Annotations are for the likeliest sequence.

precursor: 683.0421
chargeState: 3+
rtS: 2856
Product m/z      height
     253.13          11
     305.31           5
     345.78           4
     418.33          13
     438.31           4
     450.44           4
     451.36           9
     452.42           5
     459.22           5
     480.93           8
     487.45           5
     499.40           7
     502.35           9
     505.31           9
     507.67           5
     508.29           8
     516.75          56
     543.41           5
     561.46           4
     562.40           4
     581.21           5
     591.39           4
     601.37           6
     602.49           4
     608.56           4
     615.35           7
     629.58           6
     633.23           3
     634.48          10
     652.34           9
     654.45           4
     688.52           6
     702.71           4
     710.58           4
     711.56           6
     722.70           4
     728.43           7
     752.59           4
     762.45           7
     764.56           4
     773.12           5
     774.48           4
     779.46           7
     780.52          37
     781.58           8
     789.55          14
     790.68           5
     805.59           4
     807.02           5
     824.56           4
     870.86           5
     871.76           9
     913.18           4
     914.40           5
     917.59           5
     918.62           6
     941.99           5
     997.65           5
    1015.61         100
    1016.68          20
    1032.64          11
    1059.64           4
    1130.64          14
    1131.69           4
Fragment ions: b2^2 = 253.13, b1 = 418.33, y4 = 502.35, b2 = 505.31, y9^2 = 508.29, b6^2 = 516.75, y5 = 601.37, y11^2 or b3-H2O = 634.48, b3 = 652.34, y6 = 688.52, b4-H2O = 762.45, b4 = 780.52, b4 13C = 781.58, y7 = 789.55, y7 13C = 790.68, b13-H2O^2 = 871.76, b5 = 917.59, y8 = 918.62, y9 = 1015.61, y9 13C = 1016.68, b6 = 1032.64, y10 = 1130.64, y10 13C = 1131.69
Top hit: (itraq8)-LSFQHDPETSVLTLR (confident)
Molecular formula: C84[13C]7H147N24[15N]O28
Monoisotopic mass: 2046.1053 Da
Error: -0.4 ppm
Matched intensity: 65%
Cleavages seen: 11 of 14
Observed mass: 2046.104 Da
Stretches of unproven order: L12-R15

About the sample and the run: The sample derives from Rattus rattus. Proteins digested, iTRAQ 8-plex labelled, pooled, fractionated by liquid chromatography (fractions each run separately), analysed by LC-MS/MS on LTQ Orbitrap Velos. Sample details: material: INS-1E insulinoma cells; strain: INS-1E. The proteins had been digested by trypsin. Mass spectrometer: LTQ Orbitrap Velos. Fragmentation method: CID. Fragment masses are of low resolution, good to about 0.5 m/z.